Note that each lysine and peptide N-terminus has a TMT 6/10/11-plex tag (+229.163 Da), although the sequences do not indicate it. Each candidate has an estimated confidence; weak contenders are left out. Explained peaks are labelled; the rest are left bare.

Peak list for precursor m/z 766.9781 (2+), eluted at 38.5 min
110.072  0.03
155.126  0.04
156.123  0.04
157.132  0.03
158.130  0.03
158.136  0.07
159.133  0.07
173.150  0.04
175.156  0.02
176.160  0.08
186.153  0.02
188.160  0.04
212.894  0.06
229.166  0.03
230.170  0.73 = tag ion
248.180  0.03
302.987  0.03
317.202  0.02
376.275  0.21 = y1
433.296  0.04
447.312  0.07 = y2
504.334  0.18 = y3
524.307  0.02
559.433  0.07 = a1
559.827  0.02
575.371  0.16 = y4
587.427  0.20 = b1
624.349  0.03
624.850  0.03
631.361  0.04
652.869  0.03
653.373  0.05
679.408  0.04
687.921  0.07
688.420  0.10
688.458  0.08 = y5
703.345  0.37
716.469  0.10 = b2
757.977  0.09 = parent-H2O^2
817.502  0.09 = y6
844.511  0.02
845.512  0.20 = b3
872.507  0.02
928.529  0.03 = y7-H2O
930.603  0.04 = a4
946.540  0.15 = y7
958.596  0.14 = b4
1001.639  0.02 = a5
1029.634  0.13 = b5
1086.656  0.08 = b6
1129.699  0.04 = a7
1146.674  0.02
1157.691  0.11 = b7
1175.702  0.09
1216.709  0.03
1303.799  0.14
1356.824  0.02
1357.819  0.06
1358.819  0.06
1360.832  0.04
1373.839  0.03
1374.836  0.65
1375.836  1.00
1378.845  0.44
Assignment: KEEIAGAK
How sure: 0.99
Chemical formula: C60[13C]12H124N13[15N]3O19 | Calculated mass: 1531.9542 Da | Bonds covered: 7 of 7 | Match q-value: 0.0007 | Precursor neutral mass: 1531.942 Da

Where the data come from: Species: Equus caballus. Sample details: strain: Warmblood; material: gluteus medius muscle; mixed groups: myofibrillar myopathy and control horses in one TMT10 set; extract: RIPA buffer protein extract, tryptic peptides. The proteins underwent trypsin digestion. The peptides were measured on Q Exactive HF.